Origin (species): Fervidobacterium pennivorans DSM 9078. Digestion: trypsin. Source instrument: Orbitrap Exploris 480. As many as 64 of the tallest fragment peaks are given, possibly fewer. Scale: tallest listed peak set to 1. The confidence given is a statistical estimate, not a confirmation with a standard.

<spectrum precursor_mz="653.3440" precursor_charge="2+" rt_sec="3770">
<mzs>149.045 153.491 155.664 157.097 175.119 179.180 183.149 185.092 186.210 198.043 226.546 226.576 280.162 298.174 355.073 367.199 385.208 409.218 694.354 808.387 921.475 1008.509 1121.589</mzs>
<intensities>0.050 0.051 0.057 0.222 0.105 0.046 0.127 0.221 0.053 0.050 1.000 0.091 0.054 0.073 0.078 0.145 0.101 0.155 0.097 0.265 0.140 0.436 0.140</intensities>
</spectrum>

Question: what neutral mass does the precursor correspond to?
(m/z − 1.00728) × 2 = 1304.673 Da.

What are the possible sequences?
1) SPISINGLDYAR (prob. 99%)

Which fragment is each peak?
a_2+ (157.10); y_1+ (175.12); b_2+ (185.09); b_3-H2O+ (280.16); b_3+ (298.17); b_4-H2O+ (367.20); b_4+ (385.21); y_3+ (409.22); y_6+ (694.35); y_7+ (808.39); y_8+ (921.48); y_9+ (1008.51); y_10+ (1121.59)

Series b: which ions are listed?
b2, b3 and b4.

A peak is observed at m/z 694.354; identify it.
The signal at m/z 694.354 corresponds to y_6+, namely the last 6 residues (GLDYAR), charge 1+.

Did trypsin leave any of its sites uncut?
Zero.

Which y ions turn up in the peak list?
y1, y3, y6, y7, y8, y9 and y10.